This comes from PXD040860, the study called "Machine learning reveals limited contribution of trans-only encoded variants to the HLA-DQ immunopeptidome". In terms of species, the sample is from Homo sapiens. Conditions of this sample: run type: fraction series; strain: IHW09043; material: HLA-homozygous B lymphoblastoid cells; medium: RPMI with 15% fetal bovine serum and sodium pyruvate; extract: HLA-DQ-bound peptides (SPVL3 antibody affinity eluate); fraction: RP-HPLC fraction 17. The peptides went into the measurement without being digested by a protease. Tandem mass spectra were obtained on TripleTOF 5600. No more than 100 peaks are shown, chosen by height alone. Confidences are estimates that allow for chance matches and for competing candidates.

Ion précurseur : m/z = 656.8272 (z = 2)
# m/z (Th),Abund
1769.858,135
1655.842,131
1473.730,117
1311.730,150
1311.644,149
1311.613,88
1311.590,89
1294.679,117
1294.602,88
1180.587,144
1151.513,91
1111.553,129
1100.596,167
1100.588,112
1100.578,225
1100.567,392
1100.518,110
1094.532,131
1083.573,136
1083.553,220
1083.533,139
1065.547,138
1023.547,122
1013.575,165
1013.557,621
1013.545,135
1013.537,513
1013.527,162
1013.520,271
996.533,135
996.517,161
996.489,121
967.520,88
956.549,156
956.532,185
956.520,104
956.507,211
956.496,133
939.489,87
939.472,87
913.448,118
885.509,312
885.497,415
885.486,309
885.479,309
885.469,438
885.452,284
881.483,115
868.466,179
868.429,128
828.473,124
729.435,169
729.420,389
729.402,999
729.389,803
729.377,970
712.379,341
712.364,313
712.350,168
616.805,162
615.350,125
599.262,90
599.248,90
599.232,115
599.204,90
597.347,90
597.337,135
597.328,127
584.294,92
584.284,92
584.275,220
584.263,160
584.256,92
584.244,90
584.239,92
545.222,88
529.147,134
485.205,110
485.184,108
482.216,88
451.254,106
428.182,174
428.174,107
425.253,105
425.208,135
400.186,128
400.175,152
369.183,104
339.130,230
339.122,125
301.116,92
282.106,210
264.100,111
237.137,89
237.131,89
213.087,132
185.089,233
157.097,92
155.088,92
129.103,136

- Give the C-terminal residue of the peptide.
  It is asparagine (N).

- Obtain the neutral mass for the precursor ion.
  That works out to 1311.640 Da: (m/z − 1.00728) × 2.

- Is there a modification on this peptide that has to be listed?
  No, none.

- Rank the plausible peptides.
  DPSGAGVPRTLEN
Estimated confidence: high, 98%

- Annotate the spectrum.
  729.39 = y6 | 828.47 = y7 | 885.48 = y8 | 956.52 = y9 | 1013.54 = y10 | 1100.57 = y11 | 213.09 = b2 | 428.17 = b5 | 485.21 = b6 | 584.26 = b7 | 1180.59 = b12 | 712.36 = y6-NH3 | 868.47 = y8-NH3 | 939.49 = y9-NH3 | 996.52 = y10-NH3 | 1083.53 = y11-NH3 | 282.11 = b3-H2O | 339.13 = b4-H2O | 185.09 = a2 | 400.19 = a5 | 597.34 = internal PRTLE

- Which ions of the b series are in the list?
  b2, b5, b6, b7 and b12.

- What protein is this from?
  Transient receptor potential cation channel subfamily V member 2 (TRPV2, Q9Y5S1), residues 724 to 736.

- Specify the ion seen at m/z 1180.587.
  The ion observed at m/z 1180.587 is b12. It represents the first 12 residues (DPSGAGVPRTLE), charge 1+.